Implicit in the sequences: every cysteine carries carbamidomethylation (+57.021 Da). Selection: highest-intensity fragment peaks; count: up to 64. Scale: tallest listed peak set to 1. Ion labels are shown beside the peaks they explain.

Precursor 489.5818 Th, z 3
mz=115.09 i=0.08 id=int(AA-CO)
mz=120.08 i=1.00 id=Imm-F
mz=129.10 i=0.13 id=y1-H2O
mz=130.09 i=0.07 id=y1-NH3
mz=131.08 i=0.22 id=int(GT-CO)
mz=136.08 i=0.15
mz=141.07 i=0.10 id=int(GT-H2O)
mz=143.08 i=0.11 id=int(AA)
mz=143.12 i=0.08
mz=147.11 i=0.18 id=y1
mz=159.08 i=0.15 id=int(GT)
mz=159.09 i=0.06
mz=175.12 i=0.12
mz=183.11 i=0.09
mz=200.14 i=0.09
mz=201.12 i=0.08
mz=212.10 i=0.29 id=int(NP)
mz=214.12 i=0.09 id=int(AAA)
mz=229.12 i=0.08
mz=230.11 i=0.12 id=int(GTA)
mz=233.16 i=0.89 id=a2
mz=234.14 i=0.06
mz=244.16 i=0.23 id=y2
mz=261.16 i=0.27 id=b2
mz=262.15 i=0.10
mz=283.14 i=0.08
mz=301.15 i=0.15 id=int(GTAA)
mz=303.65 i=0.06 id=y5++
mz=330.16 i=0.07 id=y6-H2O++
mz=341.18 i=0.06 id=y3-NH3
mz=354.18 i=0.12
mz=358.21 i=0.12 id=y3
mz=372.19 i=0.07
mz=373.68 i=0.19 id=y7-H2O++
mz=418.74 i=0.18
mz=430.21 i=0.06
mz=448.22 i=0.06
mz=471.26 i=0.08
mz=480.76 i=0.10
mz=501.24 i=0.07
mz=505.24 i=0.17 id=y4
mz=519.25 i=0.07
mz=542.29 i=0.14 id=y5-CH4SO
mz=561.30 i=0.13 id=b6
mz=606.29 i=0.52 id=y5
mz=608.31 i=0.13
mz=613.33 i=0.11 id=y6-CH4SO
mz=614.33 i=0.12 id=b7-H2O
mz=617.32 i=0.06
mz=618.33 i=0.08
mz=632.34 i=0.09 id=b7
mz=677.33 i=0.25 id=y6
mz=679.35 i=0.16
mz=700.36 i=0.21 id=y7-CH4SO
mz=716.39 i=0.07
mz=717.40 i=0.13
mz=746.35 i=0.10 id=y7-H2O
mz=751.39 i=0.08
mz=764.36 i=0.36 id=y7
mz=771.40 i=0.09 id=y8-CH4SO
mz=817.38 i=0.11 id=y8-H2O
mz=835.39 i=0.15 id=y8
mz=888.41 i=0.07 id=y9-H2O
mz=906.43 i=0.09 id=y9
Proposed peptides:
- FIGTAAAASATM[Oxidation]NPK (confidence 99%)
PTMs: oxidation on M12 | Theoretical neutral mass: 1465.7235 Da | Matched intensity: 74% | Backbone bonds with an ion: 10 of 14 | Protein: Uncharacterized protein (AXG93_209s1180, A0A176VHK3) | Protein positions: 47-61 | Organism: Marchantia polymorpha | Residues the ladder does not order: F1-I2, G3-A6

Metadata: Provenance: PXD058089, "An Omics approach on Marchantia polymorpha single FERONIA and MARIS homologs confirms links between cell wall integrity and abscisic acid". The biological material was derived from Marchantia polymorpha. The sample: run type: fraction series; material: thallus with rhizoids; pooled conditions: Tak-1, Tak-2, Mpfer-1, Mpmri-1; extract: strong cation exchange fractionation; fraction: SCX fraction 6. Digestion enzyme: trypsin. Setup: Q Exactive Plus, HCD.